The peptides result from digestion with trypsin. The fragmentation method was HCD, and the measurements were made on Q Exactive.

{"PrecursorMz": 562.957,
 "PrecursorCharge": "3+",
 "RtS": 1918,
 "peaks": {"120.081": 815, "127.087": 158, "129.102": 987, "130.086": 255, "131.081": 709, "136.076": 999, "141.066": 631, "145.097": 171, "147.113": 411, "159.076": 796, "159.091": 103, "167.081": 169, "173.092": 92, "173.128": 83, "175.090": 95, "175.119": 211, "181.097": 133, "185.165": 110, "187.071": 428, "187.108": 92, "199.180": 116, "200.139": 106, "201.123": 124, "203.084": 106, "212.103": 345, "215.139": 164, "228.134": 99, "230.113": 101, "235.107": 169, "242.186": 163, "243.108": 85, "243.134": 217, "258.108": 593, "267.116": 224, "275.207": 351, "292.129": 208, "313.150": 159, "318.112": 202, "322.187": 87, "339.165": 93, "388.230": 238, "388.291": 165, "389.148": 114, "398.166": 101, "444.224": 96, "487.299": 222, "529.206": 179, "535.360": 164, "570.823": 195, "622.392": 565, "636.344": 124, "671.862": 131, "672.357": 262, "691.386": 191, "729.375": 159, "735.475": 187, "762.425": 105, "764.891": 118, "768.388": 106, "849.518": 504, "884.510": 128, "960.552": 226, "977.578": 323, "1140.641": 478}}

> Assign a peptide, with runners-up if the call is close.
GTADAMYQNISFLKK 99%

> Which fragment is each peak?
Y immonium (136.076) | y1-H2O (129.102) | F immonium (120.081) | b2 (159.076) | a2 (131.081) | b2-H2O (141.066) | int(ADA) (258.108) | y5 (622.392) | y7 (849.518) | y9 (1140.641) | int(AD) (187.071) | y1 (147.113) | y2 (275.207) | b3-H2O (212.103) | y8 (977.578) | y1-NH3 (130.086) | y8-NH3 (960.552) | int(YQ) (292.129) | int(DAM) (318.112) | y9++ (570.823) | y6 (735.475) | b6-H2O (529.206) | int(TA-CO) (145.097) | int(SF) (235.107) | y3 (388.291) | y4 (535.360) | int(LK) (242.186) | y12++ (729.375) | y11++ (671.862) | int(IS) (201.123) | y10++ (636.344) | y13++ (764.891) | int(ADAM) (389.148) | int(AM) (203.084) | int(NI-CO) (200.139) | b3 (230.113) | b5-H2O (398.166) | int(NI) (228.134) | int(AM-CO) (175.090) | int(TA) (173.092) | int(QN) (243.108) | int(IS-CO) (173.128)

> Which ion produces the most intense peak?
The peak at m/z 136.076 belongs to Y immonium, i.e. the immonium ion of tyrosine.

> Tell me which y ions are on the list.
y1, y2, y3, y4, y5, y6, y7, y8, y9, y10, y11, y12 and y13.

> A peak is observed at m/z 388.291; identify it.
The m/z 388.291 peak is y3, meaning the last 3 residues (LKK), charge 1+.

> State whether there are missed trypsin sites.
Missed after K14; count 1.